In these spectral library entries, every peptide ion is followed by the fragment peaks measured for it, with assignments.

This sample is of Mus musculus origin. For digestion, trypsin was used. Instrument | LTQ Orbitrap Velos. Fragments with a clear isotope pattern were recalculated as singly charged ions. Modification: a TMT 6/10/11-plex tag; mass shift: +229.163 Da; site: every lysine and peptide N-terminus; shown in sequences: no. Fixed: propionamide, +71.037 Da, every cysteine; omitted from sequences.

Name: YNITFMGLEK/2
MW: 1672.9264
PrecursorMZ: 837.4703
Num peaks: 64
104.053 1 imm M
120.081 3 imm F
136.076 1 imm Y
157.134 1
173.150 5
175.157 5
186.153 4
188.160 7
200.140 3 int. NI-CO
221.128 2 int. TF-CO
228.135 3 int. NI
229.167 3
230.170 100 whole tag
245.131 2
249.123 2 int. TF
278.113 2
311.172 2 int. NIT-H2O
313.241 2
329.183 3 int. NIT
330.271 2
336.135 1
365.239 17 a1
376.277 26 y1
392.229 1
393.234 26 b1
410.258 2
436.278 2
437.195 1
458.241 2
479.284 9 a2
487.307 1 y2-H2O
505.319 16 y2
507.277 53 b2
592.367 22 a3
618.404 6 y3
620.362 22 b3
675.426 26 y4
677.375 3
693.413 4 a4
703.396 6 b4-H2O
721.411 27 b4
806.466 20 y5
840.481 6 a5
850.467 6 b5-H2O
868.480 17 b5
953.535 17 y6
971.513 2
999.520 10 b6
1053.593 1
1054.581 23 y7
1056.540 16 b7
1141.639 3
1167.670 5 y8
1169.622 6 b8
1281.708 6 y9
1298.668 7 b9
1444.772 2
1445.749 2
1498.795 4
1500.766 2
1501.815 2
1516.811 40
1656.926 3
1673.937 29 precursor
Reliability: 99%

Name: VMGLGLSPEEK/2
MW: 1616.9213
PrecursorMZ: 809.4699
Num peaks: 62
104.113 2
105.206 2
105.800 2
110.070 3
119.814 2
154.691 2
157.133 2
159.383 2
159.963 2
175.082 2
175.119 5
175.156 2
176.161 4
186.719 2
188.159 4
206.045 2
229.170 4
230.171 68 whole tag
242.153 2
248.184 2
301.244 25 a1
329.240 30 b1
352.919 2
376.277 16 y1
442.327 2
460.281 15 b2
489.354 2
492.764 1
505.319 11 y2
517.302 14 b3
576.282 2
602.396 6 a4
630.390 13 b4
631.408 2
660.315 2
687.408 17 b5
688.435 2
731.418 38 y4
763.366 2
772.500 4 a6
788.448 3
800.499 14 b6
818.447 16 y5
842.760 2
859.537 3
887.527 18 b7
896.511 2
931.535 3 y6
988.555 20 y7
1101.627 5 y8
1103.107 3
1113.635 3 b9
1158.661 11 y9
1159.649 5
1215.754 2
1242.663 4 b10
1264.234 2
1289.693 19 y10
1388.770 5
1442.786 3
1459.800 83
1617.934 100 precursor
Reliability: 99%

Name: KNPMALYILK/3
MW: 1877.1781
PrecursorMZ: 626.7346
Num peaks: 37
136.076 3 imm Y
230.171 4 whole tag
249.159 2
294.219 2 b1²⁺
337.243 2
351.241 7 b2²⁺
376.278 9 y1
385.774 1
464.778 2
486.810 4
489.362 20 y2
587.429 1 b1
602.448 15 y3
624.880 4
643.151 1
696.418 2
701.482 2
748.290 2
765.510 17 y4
825.510 1
878.598 7 y5
901.571 5 a4
929.569 10 b4
930.793 1
949.630 7 y6
1000.606 21 b5
1014.091 1
1085.690 4 a6
1113.691 23 b6
1177.714 2
1276.754 16 b7
1389.839 6 b8
1502.943 1
1627.935 1
1721.068 33
1861.167 3
1878.193 100 precursor
Reliability: 99%